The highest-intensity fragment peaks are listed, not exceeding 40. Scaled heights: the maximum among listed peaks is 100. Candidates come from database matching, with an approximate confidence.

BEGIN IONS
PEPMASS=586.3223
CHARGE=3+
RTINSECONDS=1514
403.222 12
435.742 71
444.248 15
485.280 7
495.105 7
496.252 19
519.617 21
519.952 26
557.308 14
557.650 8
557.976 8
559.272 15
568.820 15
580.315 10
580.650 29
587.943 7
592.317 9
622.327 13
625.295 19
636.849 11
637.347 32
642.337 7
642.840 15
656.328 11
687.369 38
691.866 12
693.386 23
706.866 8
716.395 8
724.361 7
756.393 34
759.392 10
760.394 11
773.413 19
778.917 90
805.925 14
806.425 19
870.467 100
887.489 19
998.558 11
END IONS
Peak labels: y7 at 716.395, y8 +G at 773.413, y9 +P at 870.467, y9^2+ at 435.742, y10 +K at 998.558, y12^2+ +HH at 636.849, y13^2+ +I at 693.386, y15^2+ +GN at 778.917, y15^3+ at 519.617, y16^3+ +L at 557.308, b5 at 485.280, b6 +H at 622.327, b7 +H at 759.392, b8 +K at 887.489, b8^2+ at 444.248, b13^2+ at 642.337, b14^2+ +V at 691.866, b15^2+ +E at 756.393, b16^2+ +V at 805.925, parent-H2O^3+ at 580.315, parent-NH3^3+ at 580.650, int HHK at 403.222, int PGGGQV at 496.252, y15^3+ iso1 at 519.952, b16^2+ iso1 at 806.425
Best candidate: SLGNIHHKPGGGQVEVK
Confidence: secure
Alternatives: none found
Molecular formula: C76H125N25O23
Theoretical neutral mass: 1755.9380 Da
Precursor mass error: +4.0 ppm
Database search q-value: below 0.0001
Protein match: Microtubule-associated protein tau (MAPT, P10636)
Taxon: Homo sapiens
Measured neutral mass: 1755.945 Da
Order taken from the database: G3-N4, G11-Q13

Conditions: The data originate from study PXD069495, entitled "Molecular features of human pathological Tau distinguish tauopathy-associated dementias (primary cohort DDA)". The analysed material came from Homo sapiens. Experimental condition: material: cerebral cortex; clinical group: chronic traumatic encephalopathy; extract: sarkosyl-insoluble fraction. Digestion: trypsin. The spectra were recorded on timsTOF Pro.